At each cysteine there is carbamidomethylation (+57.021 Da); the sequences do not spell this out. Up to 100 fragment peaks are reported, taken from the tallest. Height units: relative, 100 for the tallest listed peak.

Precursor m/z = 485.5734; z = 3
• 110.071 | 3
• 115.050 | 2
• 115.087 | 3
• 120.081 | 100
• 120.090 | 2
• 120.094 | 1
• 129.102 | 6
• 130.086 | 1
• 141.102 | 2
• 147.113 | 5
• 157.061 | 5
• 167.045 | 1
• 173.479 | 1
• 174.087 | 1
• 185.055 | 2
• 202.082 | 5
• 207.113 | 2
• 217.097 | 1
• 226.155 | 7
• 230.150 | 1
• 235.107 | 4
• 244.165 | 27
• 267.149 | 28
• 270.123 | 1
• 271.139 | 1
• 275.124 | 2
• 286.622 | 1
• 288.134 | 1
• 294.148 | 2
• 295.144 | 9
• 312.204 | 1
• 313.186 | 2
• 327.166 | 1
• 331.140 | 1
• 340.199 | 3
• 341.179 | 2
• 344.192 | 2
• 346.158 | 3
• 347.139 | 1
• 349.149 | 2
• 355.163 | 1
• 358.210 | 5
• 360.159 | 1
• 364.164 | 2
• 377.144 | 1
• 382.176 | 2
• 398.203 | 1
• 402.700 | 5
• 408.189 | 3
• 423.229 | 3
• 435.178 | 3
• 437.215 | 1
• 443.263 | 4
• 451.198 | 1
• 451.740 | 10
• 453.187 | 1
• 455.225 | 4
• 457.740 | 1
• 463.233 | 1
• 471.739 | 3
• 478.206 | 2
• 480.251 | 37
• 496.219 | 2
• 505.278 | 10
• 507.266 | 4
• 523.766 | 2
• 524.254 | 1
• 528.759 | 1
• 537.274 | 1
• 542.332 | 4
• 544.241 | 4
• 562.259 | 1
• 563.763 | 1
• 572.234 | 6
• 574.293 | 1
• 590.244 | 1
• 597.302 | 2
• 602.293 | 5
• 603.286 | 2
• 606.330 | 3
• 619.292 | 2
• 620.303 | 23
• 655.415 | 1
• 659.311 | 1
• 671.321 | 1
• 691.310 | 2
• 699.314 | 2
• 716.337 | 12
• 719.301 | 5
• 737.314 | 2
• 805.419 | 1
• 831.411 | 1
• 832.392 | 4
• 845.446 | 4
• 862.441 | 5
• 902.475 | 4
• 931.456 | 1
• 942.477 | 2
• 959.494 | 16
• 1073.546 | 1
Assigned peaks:
147.113 y1+
244.165 y2+
358.210 y3+
505.278 y4+
620.303 y5+
862.441 y6+
959.494 y7+
480.251 y7++
1073.546 y8+
537.274 y8++
295.144 b2+
382.176 b3+
496.219 b4+
129.102 y1-H2O+
130.086 y1-NH3+
226.155 y2-H2O+
340.199 y3-H2O+
341.179 y3-NH3+
602.293 y5-H2O+
471.739 y7-NH3++
528.759 y8-NH3++
364.164 b3-H2O+
478.206 b4-H2O+
267.149 a2+
174.087 internal SN-CO
202.082 internal SN
207.113 internal FS-CO
217.097 internal FS-H2O
235.107 internal FS
331.140 internal FSN-H2O
349.149 internal FSN
377.144 internal DFN
455.225 internal PK[GG]D
716.337 internal PK[GG]DFN
120.081 Imm-F
Peptide candidates:
1) FFSNPK[GG]DFNPK, 0.99
Monoisotopic mass: 1453.6990 Da
Bond coverage: 9 of 10
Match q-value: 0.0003
Observed mass: 1453.698 Da
Residues whose order the peaks leave open: none

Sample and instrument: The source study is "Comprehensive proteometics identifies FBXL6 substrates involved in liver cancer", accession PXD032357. Source species: Mus musculus. The sample: material: liver tissue; health: normal tissue. The proteins were cleaved with trypsin. Acquisition: HCD on Orbitrap Fusion.